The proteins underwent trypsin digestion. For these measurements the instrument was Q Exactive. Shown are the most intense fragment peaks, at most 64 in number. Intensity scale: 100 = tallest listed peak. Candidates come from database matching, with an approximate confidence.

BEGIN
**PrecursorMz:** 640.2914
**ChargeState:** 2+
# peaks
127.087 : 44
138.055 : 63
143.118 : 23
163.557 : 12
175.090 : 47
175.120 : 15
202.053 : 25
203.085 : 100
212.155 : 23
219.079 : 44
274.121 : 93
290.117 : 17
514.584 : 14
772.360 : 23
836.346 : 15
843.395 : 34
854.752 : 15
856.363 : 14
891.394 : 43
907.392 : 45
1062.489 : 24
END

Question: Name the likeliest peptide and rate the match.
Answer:
1. AMAVAQEQEM[Oxidation]R (prob. 90%)
2. AM[Oxidation]AVAQEQEMR (prob. 5%)

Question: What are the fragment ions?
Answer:
  175.12 y1
  836.35 y6
  907.39 y7
  203.09 b2
  274.12 b3
  772.36 y6-CH4SO
  843.40 y7-CH4SO
  175.09 a2

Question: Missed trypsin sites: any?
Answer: Count: 0.